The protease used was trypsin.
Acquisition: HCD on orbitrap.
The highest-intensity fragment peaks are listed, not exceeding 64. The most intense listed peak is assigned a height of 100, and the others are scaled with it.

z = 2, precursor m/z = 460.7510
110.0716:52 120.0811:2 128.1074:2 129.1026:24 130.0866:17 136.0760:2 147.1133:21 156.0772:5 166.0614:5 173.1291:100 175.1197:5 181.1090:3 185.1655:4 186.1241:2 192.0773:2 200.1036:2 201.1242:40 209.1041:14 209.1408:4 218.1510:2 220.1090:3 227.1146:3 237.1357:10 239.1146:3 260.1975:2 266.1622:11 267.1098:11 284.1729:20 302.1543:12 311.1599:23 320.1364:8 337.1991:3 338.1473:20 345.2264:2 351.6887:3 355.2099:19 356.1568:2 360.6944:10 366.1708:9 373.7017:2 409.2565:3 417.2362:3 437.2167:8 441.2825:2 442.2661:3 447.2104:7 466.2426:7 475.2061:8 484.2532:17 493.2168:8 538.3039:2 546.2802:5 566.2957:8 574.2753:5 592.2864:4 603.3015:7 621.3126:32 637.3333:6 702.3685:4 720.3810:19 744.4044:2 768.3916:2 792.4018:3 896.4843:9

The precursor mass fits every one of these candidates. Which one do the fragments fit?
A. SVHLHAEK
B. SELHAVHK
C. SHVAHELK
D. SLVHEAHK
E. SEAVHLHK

Choice D, SLVHEAHK.

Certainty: near certain, 99%
Peak labels: 110.0716 immonium H | 129.1026 y1-H2O | 130.0866 y1-NH3 | 147.1133 y1 | 173.1291 a2 | 181.1090 int(AH-CO) | 201.1242 b2 | 209.1041 int(AH) | 209.1408 int(VH-CO) | 237.1357 int(VH) | 239.1146 int(HE-CO) | 266.1622 y2-H2O | 267.1098 int(HE) | 284.1729 y2 | 302.1543 y5-H2O^2+ | 311.1599 y5^2+ | 320.1364 int(HEA-H2O) | 337.1991 y3-H2O | 338.1473 int(HEA) | 351.6887 y6-H2O^2+ | 355.2099 y3 | 360.6944 y6^2+ | 417.2362 y7^2+ | 437.2167 int(VHEA) | 466.2426 y4-H2O | 475.2061 int(HEAH) | 484.2532 y4 | 538.3039 a5 | 566.2957 b5 | 603.3015 y5-H2O | 621.3126 y5 | 637.3333 b6 | 702.3685 y6-H2O | 720.3810 y6